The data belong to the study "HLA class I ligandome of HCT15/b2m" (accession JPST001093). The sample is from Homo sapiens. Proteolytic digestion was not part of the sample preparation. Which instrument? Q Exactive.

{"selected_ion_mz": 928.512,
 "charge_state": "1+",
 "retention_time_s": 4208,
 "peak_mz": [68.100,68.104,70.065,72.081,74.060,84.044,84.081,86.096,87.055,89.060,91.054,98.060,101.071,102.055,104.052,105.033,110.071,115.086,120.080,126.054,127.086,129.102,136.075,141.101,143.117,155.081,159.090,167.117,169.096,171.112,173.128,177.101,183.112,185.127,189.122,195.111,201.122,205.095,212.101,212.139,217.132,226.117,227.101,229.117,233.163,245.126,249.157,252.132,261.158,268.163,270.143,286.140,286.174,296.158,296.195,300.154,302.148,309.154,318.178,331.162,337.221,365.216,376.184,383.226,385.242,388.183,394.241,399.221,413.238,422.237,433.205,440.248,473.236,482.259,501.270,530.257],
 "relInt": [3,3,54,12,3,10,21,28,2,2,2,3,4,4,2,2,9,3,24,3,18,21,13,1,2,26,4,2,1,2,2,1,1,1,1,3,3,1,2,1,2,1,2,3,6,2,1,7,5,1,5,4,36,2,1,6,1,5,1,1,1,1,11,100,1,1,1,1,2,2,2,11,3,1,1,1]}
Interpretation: FLDLGPPGI
Chance of being right: 0.99
PTMs: none
Elemental formula: C45H69N9O12
Monoisotopic mass: 927.5066 Da
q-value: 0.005
Protein match: E3 ubiquitin-protein ligase RNF216 (RNF216, Q9NWF9)
Position in protein: 77-85
Taxon: Homo sapiens
Residues the ladder does not order: F1-L2, G8-I9
Peak identities: y2 (189.122), y3 (286.174), y4 (383.226), y5 (440.248), b2 (261.158), b3 (376.184), y2-H2O (171.112), y3-H2O (268.163), y4-H2O (365.216), a2 (233.163), int. GP-CO (127.086), int. GP (155.081), int. PP-CO (167.117), int. PP (195.111), int. LD-CO (201.122), int. LD (229.117), int. GPP (252.132), int. DLG (286.140), int. GPPG (309.154), int. LDLG (399.221), P immonium (70.065), L/I immonium (86.096), F immonium (120.080)